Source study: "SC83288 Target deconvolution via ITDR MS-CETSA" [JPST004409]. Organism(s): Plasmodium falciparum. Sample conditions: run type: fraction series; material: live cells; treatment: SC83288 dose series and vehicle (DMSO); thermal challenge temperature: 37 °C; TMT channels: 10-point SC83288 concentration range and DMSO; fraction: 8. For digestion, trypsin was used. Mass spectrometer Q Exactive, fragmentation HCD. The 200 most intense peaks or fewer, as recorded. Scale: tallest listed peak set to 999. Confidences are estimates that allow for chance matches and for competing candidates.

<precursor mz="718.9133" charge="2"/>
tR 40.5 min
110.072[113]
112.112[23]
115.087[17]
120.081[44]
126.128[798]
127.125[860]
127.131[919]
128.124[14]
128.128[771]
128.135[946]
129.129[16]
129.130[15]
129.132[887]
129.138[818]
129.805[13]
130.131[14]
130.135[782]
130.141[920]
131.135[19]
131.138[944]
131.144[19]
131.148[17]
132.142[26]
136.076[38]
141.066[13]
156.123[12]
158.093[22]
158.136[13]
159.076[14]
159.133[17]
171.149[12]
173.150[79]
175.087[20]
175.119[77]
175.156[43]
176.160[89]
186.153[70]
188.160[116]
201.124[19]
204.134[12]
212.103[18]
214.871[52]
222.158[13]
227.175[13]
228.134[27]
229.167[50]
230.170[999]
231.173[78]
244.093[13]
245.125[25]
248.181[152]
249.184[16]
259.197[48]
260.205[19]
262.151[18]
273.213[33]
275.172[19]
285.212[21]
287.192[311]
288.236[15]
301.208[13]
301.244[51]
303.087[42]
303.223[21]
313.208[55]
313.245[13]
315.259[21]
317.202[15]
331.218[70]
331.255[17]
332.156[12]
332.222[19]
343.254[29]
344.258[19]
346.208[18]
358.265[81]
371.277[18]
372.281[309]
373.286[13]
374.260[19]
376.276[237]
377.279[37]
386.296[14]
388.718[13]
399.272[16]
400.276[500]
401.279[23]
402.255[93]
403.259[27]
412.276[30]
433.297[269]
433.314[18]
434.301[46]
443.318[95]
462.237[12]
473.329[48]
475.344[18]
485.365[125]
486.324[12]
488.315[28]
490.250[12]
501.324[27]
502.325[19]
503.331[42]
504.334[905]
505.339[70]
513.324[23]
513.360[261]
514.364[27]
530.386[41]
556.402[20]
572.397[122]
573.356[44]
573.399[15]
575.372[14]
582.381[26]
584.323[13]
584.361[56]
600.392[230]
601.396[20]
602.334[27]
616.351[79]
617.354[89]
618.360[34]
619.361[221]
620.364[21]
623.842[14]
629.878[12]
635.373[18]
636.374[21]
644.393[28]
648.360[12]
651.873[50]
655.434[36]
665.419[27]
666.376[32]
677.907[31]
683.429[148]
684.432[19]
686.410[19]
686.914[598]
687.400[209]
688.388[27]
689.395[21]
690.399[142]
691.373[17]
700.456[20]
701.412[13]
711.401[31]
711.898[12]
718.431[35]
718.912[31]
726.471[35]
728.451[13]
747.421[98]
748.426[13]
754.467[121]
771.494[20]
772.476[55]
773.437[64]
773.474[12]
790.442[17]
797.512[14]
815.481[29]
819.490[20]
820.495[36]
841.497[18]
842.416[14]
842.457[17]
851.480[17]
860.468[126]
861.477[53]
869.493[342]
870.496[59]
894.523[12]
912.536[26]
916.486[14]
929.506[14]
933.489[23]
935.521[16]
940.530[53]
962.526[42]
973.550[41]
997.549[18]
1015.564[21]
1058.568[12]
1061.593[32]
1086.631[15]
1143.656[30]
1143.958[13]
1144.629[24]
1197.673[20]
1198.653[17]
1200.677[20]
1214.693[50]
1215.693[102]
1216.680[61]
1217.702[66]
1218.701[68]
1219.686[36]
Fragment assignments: 376.276 -> y1 | 433.297 -> y2 | 504.334 -> y3 | 619.361 -> y4 | 690.399 -> y5 | 287.192 -> b1 | 400.276 -> b2 | 513.360 -> b3 | 600.392 -> b4 | 747.421 -> b5 | 933.489 -> b7 | 358.265 -> y1-H2O | 486.324 -> y3-H2O | 602.334 -> y4-NH3 | 773.437 -> y6-CH4SO | 860.468 -> y7-CH4SO | 973.550 -> y8-CH4SO | 1086.631 -> y9-CH4SO | 582.381 -> b4-H2O | 683.429 -> b5-CH4SO | 754.467 -> b6-CH4SO | 869.493 -> b7-CH4SO | 940.530 -> b8-CH4SO | 997.549 -> b9-CH4SO | 259.197 -> a1 | 372.281 -> a2 | 485.365 -> a3 | 572.397 -> a4 | 686.914 -> parent-CH4SO++ | 718.912 -> parent++ | 244.093 -> internal N(+0.98)AG | 230.170 -> intact tag | 126.128 -> reporter ion | 127.125 -> reporter ion | 127.131 -> reporter ion | 128.124 -> reporter ion | 128.128 -> reporter ion | 128.135 -> reporter ion | 129.129 -> reporter ion | 129.130 -> reporter ion | 129.132 -> reporter ion | 129.138 -> reporter ion | 130.131 -> reporter ion | 130.135 -> reporter ion | 130.141 -> reporter ion | 131.135 -> reporter ion | 131.138 -> reporter ion | 131.144 -> reporter ion | 131.148 -> reporter ion | 132.142 -> reporter ion 13C | 231.173 -> intact tag 13C | 373.286 -> a2 13C | 377.279 -> y1 13C | 401.279 -> b2 13C | 434.301 -> y2 13C | 505.339 -> y3 13C | 514.364 -> b3 13C | 573.399 -> a4 13C | 601.396 -> b4 13C | 620.364 -> y4 13C | 684.432 -> b5-CH4SO 13C | 748.426 -> b5 13C | 861.477 -> y7-CH4SO 13C | 870.496 -> b7-CH4SO 13C
Best hit: (+229.16)-GLLSM(+15.99)AN(+0.98)AGK(+229.16)
Estimated confidence: confident
Alternatives: nothing close
Precursor error: +0.7 ppm
Share of listed intensity explained: 78%
Cleavages seen: 9 of 9
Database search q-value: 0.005
Protein: Peptidyl-prolyl cis-trans isomerase (CyP gene, Q27745)
Residues: 125-134
Species: Plasmodium falciparum